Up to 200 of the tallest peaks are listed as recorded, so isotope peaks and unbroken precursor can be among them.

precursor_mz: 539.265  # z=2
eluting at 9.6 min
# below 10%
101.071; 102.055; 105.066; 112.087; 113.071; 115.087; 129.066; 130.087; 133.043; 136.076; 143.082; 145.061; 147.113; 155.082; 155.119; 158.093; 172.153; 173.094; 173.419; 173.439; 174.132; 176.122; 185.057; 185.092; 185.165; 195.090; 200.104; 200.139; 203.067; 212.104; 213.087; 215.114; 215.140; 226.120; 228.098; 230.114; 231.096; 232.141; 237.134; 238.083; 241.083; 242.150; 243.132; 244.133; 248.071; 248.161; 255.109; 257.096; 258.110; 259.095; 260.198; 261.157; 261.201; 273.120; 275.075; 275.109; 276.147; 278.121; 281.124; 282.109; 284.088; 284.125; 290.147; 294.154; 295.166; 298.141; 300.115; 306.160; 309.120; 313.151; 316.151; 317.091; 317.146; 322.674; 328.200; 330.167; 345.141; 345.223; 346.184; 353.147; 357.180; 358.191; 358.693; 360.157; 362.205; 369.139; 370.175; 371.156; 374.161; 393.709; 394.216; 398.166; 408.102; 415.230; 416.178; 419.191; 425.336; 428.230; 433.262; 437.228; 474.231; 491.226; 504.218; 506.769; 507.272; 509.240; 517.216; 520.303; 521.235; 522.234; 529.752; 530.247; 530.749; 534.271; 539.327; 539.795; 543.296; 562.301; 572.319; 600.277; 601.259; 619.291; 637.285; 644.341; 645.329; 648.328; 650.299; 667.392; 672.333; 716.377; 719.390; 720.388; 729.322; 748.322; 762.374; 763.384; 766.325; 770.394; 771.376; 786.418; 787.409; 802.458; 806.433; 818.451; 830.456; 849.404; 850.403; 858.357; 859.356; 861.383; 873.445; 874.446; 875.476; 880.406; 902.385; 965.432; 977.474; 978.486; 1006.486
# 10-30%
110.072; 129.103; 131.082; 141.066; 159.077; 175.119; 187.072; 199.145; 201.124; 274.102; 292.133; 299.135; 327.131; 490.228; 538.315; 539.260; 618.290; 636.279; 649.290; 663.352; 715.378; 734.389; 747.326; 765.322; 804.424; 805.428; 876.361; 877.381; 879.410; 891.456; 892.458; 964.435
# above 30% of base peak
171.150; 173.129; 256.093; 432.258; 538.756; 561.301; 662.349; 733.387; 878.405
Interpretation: ADSAATESLGR (almost certain)
PTMs: none; Molecular formula: C42H72N14O19; Calculated mass: 1076.5098 Da; Matched intensity: 50%; Cleavages seen: 10 of 10; Protein match: Adenylosuccinate synthetase, chloroplastic (PURA, Q96529); Species: Arabidopsis thaliana; Observed mass: 1076.515 Da; Specificity: one end was not made by the enzyme; Order not shown by the fragments: none
Fragment assignments: 733.387 is y7, 662.349 is y6, 173.129 is int SL-28, 256.093 is b3-18, 561.301 is y5, 432.258 is y4, 891.456 is y9, 804.424 is y8, 175.119 is y1, 734.389 is y7 13C, 187.072 is b2, 159.077 is a2, 327.131 is b4-18, 663.352 is y6 13C, 274.102 is b3, 201.124 is int SL, 715.378 is y7-18, 805.428 is y8 13C, 892.458 is y9 13C, 345.141 is b4, 232.141 is y2, 115.087 is int AA-28, 212.104 is int SAA-18, 345.223 is y3, 230.114 is int SAA, 562.301 is y5 13C, 716.377 is y7-18 13C, 358.191 is y7-18^2, 433.262 is y4 13C, 158.093 is y1-17, 213.087 is int TE-18, 873.445 is y9-18, 185.057 is int DS-18, 644.341 is y6-18, 173.094 is int AT, 174.132 is int SL-28 13C, 786.418 is y8-18, 215.114 is y2-17, 437.228 is y9-18^2, 257.096 is b3-18 13C, 143.082 is int AA, 1006.486 is y10, 393.709 is y8-18^2, 203.067 is int DS, 806.433 is y8 13C2, 102.055 is E immonium, 543.296 is y5-18, 231.096 is int TE, 317.146 is a4, 398.166 is b5-18, 416.178 is b5, 874.446 is y9-18 13C, 155.082 is int AT-18, 330.167 is int ESL, 415.230 is y4-17, 358.693 is y7-18^2 13C, 112.087 is R-17 immonium, 322.674 is y6-18^2, 645.329 is y6-17, 176.122 is y1 13C, 328.200 is y3-17

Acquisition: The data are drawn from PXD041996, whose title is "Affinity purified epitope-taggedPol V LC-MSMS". Species: Arabidopsis thaliana. The protease used was trypsin. MS instrument: Q Exactive | fragmentation: HCD.